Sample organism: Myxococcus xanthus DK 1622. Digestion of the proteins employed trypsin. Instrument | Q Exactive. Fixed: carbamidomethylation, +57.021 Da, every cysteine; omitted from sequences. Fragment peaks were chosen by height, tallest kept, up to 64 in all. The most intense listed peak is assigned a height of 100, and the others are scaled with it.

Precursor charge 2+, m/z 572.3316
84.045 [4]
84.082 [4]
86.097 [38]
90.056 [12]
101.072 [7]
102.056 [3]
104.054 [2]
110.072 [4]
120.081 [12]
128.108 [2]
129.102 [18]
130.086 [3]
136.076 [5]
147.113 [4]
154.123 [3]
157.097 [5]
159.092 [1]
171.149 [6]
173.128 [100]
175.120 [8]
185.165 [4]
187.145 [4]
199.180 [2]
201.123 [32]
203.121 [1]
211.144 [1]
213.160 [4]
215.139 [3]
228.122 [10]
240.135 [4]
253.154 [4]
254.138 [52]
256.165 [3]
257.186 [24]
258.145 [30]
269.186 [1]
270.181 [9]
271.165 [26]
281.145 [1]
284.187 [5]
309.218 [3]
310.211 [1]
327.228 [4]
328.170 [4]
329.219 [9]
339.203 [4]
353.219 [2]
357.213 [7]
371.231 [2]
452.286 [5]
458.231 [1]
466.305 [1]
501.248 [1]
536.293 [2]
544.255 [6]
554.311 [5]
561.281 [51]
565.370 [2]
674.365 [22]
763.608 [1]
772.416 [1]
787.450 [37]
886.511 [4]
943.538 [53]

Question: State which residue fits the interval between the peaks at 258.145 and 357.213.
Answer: It works out to 99.068, which fits valine (V) (residue mass 99.068).

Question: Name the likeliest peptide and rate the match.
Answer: TVGVLLPMTGR - very strong, 99%

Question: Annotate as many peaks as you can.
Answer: y1 = 175.120; y5 = 561.281; y5++ = 281.145; y6 = 674.365; y7 = 787.450; y8 = 886.511; y9 = 943.538; b2 = 201.123; b3 = 258.145; b4 = 357.213; y5-NH3 = 544.255; b3-H2O = 240.135; b4-H2O = 339.203; b5-H2O = 452.286; b6-H2O = 565.370; a2 = 173.128; a4 = 329.219; internal VG-CO = 129.102; internal VG = 157.097; internal VL-CO = 185.165; internal LP = 211.144; internal VL = 213.160; internal VGV = 256.165; internal GVL = 270.181; Imm-L/I = 86.097; Imm-M = 104.054